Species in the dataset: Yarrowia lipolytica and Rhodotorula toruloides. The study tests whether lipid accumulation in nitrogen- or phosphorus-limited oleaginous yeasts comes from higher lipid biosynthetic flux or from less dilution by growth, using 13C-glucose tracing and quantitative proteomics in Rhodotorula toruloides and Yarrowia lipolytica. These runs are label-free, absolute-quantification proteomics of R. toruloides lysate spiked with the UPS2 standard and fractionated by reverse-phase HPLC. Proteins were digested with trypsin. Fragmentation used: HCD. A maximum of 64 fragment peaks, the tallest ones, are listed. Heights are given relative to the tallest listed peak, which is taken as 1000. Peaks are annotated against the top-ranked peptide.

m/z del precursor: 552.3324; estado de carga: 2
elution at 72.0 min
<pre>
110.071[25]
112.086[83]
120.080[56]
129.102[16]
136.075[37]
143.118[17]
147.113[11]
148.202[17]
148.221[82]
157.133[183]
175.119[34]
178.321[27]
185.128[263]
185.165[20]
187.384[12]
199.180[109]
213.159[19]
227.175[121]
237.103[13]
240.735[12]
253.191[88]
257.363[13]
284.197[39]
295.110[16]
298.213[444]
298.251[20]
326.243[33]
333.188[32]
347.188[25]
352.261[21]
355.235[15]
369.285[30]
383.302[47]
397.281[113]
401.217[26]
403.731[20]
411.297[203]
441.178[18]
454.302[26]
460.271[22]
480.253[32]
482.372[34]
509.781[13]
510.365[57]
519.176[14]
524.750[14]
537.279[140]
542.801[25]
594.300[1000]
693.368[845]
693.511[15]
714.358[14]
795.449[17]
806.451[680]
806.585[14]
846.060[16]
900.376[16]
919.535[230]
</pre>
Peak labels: 175.119 -> y1 +R, 333.188 -> y3 +GT, 480.253 -> y4 +F, 537.279 -> y5 +G, 594.300 -> y6 +G, 693.368 -> y7 +V, 347.188 -> y7++, 806.451 -> y8 +L, 403.731 -> y8++, 919.535 -> y9 +I, 460.271 -> y9++, 185.128 -> b2 +AL, 298.213 -> b3 +I, 411.297 -> b4 +L, 510.365 -> b5 +V, 157.133 -> a2, 383.302 -> a4, 482.372 -> a5, 185.165 -> internal LV-CO, 199.180 -> internal LI-CO, 213.159 -> internal LV, 227.175 -> internal LI, 326.243 -> internal ILV, 112.086 -> immonium R-NH3, 120.080 -> immonium F
Best hit: ALILVGGFGTR
Confidence in the match: 99%
Modified residues: none; Calculated monoisotopic mass: 1102.6499 Da; Backbone bonds with an ion: 8 of 10; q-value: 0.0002; From protein: mannose-1-phosphate guanylyltransferase (FGENESH: predicted gene_6.417, A0A061AYE4); Precursor neutral mass: 1102.650 Da